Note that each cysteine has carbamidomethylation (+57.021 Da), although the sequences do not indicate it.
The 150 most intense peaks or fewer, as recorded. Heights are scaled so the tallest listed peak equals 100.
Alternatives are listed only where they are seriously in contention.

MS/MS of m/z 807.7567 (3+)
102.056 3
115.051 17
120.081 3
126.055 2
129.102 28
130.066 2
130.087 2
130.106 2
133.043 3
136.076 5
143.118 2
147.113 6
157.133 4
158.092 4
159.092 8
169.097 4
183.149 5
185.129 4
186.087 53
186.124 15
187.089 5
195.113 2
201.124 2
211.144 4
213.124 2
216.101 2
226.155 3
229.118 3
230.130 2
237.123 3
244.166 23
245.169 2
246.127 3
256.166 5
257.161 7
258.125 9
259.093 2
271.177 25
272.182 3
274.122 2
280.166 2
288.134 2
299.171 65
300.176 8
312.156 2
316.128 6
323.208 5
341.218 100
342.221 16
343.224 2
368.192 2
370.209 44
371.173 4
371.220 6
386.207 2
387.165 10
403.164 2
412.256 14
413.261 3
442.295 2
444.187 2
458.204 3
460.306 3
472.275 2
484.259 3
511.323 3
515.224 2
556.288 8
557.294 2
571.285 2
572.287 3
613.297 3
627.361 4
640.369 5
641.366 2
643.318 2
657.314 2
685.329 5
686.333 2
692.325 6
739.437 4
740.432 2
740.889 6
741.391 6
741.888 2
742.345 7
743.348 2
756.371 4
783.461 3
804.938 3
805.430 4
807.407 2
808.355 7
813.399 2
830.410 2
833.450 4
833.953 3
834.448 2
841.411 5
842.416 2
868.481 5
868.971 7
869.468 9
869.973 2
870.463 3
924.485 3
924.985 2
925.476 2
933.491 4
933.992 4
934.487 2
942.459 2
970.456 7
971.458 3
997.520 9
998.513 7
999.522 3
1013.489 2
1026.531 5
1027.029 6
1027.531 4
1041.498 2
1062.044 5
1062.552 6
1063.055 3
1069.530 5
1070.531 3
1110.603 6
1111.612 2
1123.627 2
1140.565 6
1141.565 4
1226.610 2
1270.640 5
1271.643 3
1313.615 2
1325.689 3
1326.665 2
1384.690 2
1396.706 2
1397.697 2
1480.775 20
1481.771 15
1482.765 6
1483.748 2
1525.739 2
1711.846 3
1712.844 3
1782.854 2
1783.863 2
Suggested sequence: (carb)-AAIAWEAGKPLCIEEVEVAPPK [99%]
Modifications: carbamylation on the N-terminus; Precursor mass error: +3.0 ppm; Order taken from the database: P10-L11
Annotated peaks:
y3 341.218
b3 299.171
b2 186.087
b4 370.209
y1-H2O 129.102
a3 271.177
y2 244.166
y13 1480.775
b1 115.051
y3+i 342.221
y13+i 1481.771
internal-GK 186.124
y4 412.256
internal-AWE 387.165
y16^2+i 869.468
internal-AW 258.125
y9 997.520
Imm-W 159.092
b3+i 300.176
b5 556.288
internal-AGK 257.161
y16^2 868.971
internal-PLCIEE 742.345
y13+2i 1482.765
y1 147.113
y13^2+i 741.391
y18^2+i 1027.029
y19^2+i 1062.552
y13^2 740.889
internal-WE 316.128
y10 1110.603
y18^2 1026.531
y6 640.369
b6 685.329
y19^2 1062.044
y5^2 256.166
y11 1270.640
b2+i 187.089
internal-PL-CO 183.149
y3-H2O 323.208
y8 868.481
y15^2 833.450
y18^2+2i 1027.531
internal-AI-CO 157.133
internal-PLC 371.173
y17^2 933.491
y7 739.437
internal-AI 185.129
internal-PL 211.144
b7 756.371
y17^2+i 933.992
a2 158.092
internal-AP 169.097
y11+i 1271.643
internal-AWEA 458.204
y2-H2O 226.155
internal-PLCI 484.259
Imm-C(cam) 133.043
internal-EV 229.118
y15^2+i 833.953
y14^2 804.938
y5 511.323
a3+i 272.182
y19^2+2i 1063.055
Imm-E 102.056
y17-H2O^2 924.485
internal-LC-CO 246.127
y4+i 413.261
y16^2+2i 869.973
y17-H2O^2+i 924.985
y2+i 245.169
y10+i 1111.612
y15^2+2i 834.448
internal-PLCIEE+i 743.348
internal-AW-CO 230.130
internal-EAGK 386.207
internal-PP 195.113
y1-NH3 130.087
b5+i 557.294
internal-LC 274.122
b8 813.399
internal-WEAG 444.187
b6+i 686.333
internal-WE-CO 288.134
y1-H2O+i 130.106
internal-EV-CO 201.124
internal-CIE 403.164
y3+2i 343.224
y17^2+2i 934.487
internal-EE 259.093
y13^2+2i 741.888

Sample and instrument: The sample derives from Homo sapiens. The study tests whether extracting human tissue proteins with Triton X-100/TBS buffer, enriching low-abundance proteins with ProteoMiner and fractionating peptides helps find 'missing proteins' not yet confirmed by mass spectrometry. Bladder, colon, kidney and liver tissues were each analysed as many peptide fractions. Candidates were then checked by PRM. Recorded for this sample: material: liver tissue; method: LC-MS/MS, Q Exactive HF. The protease here was trypsin. The method of fragmentation was HCD.